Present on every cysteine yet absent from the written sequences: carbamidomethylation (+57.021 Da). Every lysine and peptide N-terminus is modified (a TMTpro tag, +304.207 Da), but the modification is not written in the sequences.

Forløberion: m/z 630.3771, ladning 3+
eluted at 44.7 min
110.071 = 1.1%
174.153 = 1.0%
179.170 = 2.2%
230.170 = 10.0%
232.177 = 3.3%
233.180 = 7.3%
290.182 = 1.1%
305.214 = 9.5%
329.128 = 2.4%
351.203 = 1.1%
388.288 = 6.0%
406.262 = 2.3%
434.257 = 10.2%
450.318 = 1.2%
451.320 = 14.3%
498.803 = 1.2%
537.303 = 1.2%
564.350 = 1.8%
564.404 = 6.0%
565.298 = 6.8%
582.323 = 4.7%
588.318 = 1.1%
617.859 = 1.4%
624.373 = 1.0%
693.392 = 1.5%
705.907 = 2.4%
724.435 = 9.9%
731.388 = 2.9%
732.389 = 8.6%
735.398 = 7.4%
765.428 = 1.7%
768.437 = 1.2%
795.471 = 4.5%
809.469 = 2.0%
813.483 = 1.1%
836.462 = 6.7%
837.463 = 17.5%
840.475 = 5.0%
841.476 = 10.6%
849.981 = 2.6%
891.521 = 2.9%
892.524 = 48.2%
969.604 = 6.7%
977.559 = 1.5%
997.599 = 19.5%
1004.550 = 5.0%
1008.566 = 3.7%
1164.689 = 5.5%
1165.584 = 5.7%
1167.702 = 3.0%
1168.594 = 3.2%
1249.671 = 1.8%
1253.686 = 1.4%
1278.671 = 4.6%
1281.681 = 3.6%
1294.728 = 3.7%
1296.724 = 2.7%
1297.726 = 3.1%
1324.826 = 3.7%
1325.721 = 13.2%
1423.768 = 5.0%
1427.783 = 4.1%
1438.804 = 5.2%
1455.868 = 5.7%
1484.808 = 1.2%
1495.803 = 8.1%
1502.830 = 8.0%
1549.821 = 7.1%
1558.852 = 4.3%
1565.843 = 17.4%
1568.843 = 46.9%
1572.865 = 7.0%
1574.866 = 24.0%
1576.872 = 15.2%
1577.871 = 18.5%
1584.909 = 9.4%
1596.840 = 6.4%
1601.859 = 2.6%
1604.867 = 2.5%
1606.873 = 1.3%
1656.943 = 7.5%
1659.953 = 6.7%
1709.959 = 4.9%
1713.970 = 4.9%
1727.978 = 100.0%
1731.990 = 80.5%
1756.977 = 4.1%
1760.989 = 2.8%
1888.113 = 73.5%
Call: EMKPACIK - 0.99
Modifications: only the fixed ones; Elemental formula: C65[13C]21H148N14[15N]6O21S2; Theoretical neutral mass: 1888.1096 Da; Mass error: -0.1 ppm; Taxon: Rattus norvegicus; Order taken from the database: none
Annotated peaks: cleaved tag 305.214, a(1) 406.262, b(1) 434.257, y(1) 451.320, a(2) 537.303, y(2) 564.404, b(2) 565.298, precursor-H2O+++ 624.373, y(3) 724.435, y(4) 795.471, y(5) 892.524, a(3) 969.604, b(3) 997.599, a(6) 1297.726, y(6) 1324.826, b(6) 1325.721, b(7) 1438.804, y(7) 1455.868

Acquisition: The specimen is from Rattus norvegicus. The protease used was trypsin. These spectra were measured on Q Exactive HF.